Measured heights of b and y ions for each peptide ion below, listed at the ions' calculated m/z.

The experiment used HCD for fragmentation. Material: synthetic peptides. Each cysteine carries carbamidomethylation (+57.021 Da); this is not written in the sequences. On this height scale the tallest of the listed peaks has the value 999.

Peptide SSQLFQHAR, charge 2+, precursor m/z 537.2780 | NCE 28
175.071 : 106 b2, 175.119 : 106 y1
246.156 : 163 y2, 303.130 : 312 b3
329.675 : 29 y5 2+, 383.215 : 287 y3
386.217 : 97 y6 2+, 416.214 : 207 b4
450.246 : 294 y7 2+, 493.762 : 289 y8 2+
511.274 : 436 y4, 563.282 : 63 b5
658.342 : 999 y5, 691.341 : 19 b6
771.426 : 650 y6, 828.400 : 46 b7
899.485 : 189 y7, 986.517 : 10 y8

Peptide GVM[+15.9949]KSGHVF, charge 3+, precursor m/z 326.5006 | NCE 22
157.097 : 173 b2, 166.086 : 192 y1
265.155 : 110 y2, 357.174 : 97 b7 2+
411.202 : 999 y7 2+, 459.235 : 25 y4
460.737 : 83 y8 2+, 546.267 : 123 y5
674.362 : 55 y6, 713.340 : 50 b7

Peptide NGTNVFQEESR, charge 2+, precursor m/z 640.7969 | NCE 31
172.072 : 85 b2, 175.119 : 46 y1
262.151 : 126 y2, 273.119 : 92 b3
387.162 : 53 b4, 391.194 : 68 y3
398.185 : 5 y6 2+, 486.231 : 63 b5
520.236 : 158 y4, 555.265 : 4 y9 2+
633.299 : 12 b6, 648.295 : 319 y5
795.363 : 999 y6, 894.432 : 267 y7
1008.474 : 366 y8, 1019.443 : 5 b9
1109.522 : 61 y9, 1166.544 : 19 y10

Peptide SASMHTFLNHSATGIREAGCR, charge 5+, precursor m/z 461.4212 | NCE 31
159.076 : 228 b2, 175.119 : 156 y1
392.171 : 28 y3, 438.883 : 104 y12 3+
459.732 : 79 y8 2+, 463.208 : 70 y4
476.897 : 77 y13 3+, 510.256 : 245 y9 2+
545.775 : 471 y10 2+, 563.614 : 31 y15 3+
589.291 : 999 y11 2+, 597.297 : 172 y16 3+
637.976 : 58 b18 3+, 642.983 : 133 y17 3+
657.820 : 194 y12 2+, 714.842 : 166 y13 2+
771.384 : 142 y14 2+, 844.918 : 101 y15 2+
895.442 : 30 y16 2+

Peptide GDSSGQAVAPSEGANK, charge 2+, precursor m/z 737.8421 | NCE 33
147.113 : 47 y1, 173.056 : 29 b2
260.088 : 32 b3, 261.156 : 47 y2
389.214 : 154 y4, 518.257 : 57 y5
532.200 : 45 b6, 603.237 : 141 b7
605.289 : 65 y6, 702.342 : 999 y7
773.379 : 833 y8, 872.447 : 403 y9
943.484 : 457 y10, 1071.543 : 94 y11
1128.564 : 66 y12

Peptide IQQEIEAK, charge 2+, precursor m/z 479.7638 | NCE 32
147.113 : 164 y1, 218.150 : 519 y2
242.150 : 540 b2, 347.193 : 324 y3
370.208 : 49 b3, 423.222 : 89 y7 2+
460.277 : 280 y4, 499.251 : 57 b4
589.319 : 307 y5, 717.378 : 999 y6
845.436 : 311 y7

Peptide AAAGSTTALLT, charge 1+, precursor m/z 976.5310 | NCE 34
143.081 : 409 b2, 214.119 : 545 b3
271.140 : 999 b4, 358.172 : 695 b5
459.220 : 211 b6, 560.267 : 856 b7
631.305 : 790 b8, 744.389 : 391 b9

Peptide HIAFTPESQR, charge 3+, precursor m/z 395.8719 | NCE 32
175.119 : 558 y1, 251.150 : 700 b2
303.178 : 102 y2, 308.656 : 473 y5 2+
322.187 : 652 b3, 334.182 : 20 b6 2+
390.210 : 919 y3, 469.256 : 440 b4
519.252 : 857 y4, 570.303 : 93 b5
616.305 : 999 y5